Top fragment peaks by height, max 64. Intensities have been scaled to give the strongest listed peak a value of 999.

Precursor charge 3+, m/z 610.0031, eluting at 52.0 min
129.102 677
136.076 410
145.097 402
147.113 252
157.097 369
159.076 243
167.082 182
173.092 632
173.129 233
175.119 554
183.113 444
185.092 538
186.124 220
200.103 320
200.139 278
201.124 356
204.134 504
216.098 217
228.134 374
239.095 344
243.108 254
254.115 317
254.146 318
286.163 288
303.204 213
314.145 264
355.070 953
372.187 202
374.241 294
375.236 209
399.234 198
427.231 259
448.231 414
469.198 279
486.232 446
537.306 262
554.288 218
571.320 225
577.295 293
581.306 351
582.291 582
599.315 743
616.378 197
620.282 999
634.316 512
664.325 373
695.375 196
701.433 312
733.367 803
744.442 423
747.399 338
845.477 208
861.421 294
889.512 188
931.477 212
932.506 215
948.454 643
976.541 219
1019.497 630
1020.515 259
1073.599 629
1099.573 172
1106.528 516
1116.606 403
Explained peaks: 599.315 is b6, 129.102 is y1-H2O, 173.092 is b2, 582.291 is b6-NH3, 204.134 is y2, 486.232 is b5, 744.442 is y8, 1116.606 is y12, 145.097 is a2, 228.134 is internal-AVG, 581.306 is b6-H2O, 200.103 is internal-GAA, 374.241 is y4, 314.145 is internal-AQN, 427.231 is internal-AQNI, 147.113 is y1, 571.320 is a6, 186.124 is y2-H2O, 303.204 is y3, 845.477 is y9, 372.187 is b4, 399.234 is internal-K(carb)AVG, 616.378 is y6, 695.375 is b7-NH3, 1099.573 is y12-NH3
First choice: TAAQNIIPSSTGAAK(carb)AVGK
Estimated confidence: 0.90
PTMs: carbamylation on K15; Formula: C77H134N24O27; Monoisotopic mass: 1826.9850 Da; Mass error: +1.3 ppm; Explained intensity: 37%; Bond coverage: 12 of 18; Protein: Glyceraldehyde-3-phosphate dehydrogenase (DPMN_123012, A0A9D4GTI0); Position in protein: 201-219; Observed mass: 1826.987 Da; Stretches of unproven order: T1-A2, A3-Q4, P8-S10, G12-A13, A14-K15

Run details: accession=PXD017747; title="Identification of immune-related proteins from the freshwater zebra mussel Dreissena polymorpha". Species sampled: Dreissena polymorpha. Cleavage enzyme: trypsin. Mass spectrometer used: Q Exactive HF.